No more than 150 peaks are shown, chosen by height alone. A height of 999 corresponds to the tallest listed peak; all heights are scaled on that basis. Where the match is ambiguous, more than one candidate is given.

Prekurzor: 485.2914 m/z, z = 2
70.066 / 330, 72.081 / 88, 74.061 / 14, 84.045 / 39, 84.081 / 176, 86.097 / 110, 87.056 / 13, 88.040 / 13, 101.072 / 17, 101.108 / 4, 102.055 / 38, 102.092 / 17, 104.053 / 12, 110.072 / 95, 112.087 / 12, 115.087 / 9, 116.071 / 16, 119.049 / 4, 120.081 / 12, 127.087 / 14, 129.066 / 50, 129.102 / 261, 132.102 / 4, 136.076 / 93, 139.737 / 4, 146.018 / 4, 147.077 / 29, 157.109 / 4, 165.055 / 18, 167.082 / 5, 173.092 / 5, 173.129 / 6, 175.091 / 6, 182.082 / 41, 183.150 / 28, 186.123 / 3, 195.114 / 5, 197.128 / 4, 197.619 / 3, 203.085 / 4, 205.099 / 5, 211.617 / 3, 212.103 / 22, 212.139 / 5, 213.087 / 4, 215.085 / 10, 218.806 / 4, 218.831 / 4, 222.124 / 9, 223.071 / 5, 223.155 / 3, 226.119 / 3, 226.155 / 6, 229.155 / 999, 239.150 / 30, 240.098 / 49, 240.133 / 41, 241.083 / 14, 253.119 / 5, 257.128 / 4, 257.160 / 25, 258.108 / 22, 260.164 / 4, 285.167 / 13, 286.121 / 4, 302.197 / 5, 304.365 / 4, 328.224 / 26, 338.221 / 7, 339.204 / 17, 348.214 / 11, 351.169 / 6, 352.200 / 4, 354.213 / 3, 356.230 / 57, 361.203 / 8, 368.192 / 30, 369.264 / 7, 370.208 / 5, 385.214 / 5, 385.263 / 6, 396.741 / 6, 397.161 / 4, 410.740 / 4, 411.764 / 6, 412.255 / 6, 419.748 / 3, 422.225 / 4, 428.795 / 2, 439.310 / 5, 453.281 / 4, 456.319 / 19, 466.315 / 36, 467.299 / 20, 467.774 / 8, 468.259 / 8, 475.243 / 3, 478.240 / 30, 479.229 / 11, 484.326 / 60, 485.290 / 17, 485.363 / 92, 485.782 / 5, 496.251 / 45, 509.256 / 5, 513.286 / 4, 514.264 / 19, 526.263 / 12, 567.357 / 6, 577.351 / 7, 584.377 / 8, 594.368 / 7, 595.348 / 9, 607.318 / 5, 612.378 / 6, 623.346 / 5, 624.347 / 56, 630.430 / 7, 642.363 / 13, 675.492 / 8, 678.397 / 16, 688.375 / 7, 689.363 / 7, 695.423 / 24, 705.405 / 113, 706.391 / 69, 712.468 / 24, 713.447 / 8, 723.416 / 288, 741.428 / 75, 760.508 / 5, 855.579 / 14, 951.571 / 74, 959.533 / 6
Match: EQKQKVPL
Certainty: confident
Formula: C43H76N12O13; Calculated monoisotopic mass: 968.5655 Da; Mass error: +2.9 ppm; Bonds covered: 6 of 7; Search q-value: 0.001; Protein: ATPase MORC2 (MORC2, Q9Y6X9); Observed mass: 968.568 Da; Order not fixed by the main ion series: E1-Q2
Fragment assignments: imm P 70.066 | imm V 72.081 | imm E-H2O 84.045 | imm K-NH3 84.081 | imm L/I 86.097 | imm Q 101.072 | imm K 101.108 | a1 102.055 | y1 132.102 | int(VP) 197.128 | y2 229.155 | b2-H2O 240.098 | b2-NH3 241.083 | int(QK) 257.160 | b2 258.108 | y3 328.224 | int(QKV) 356.230 | b3-H2O 368.192 | b7-H2O 2+ 410.740 | y7-NH3 2+ 412.255 | b7 2+ 419.748 | int(QKVP) 453.281 | y4 456.319 | int(KQKV) 484.326 | prec 2+ 485.290 | b4-H2O 496.251 | b4 514.264 | y5-NH3 567.357 | y5 584.377 | b5-H2O 624.347 | b5 642.363 | y6 712.468 | b6-H2O 723.416 | b6 741.428

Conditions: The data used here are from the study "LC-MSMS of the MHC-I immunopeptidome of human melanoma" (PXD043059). The sample was sourced from Homo sapiens. Experimental condition: extract: MHC class I immunoprecipitated peptides. The spectra come from peptides that were not subjected to protease digestion. Mass spectrometer used: orbitrap.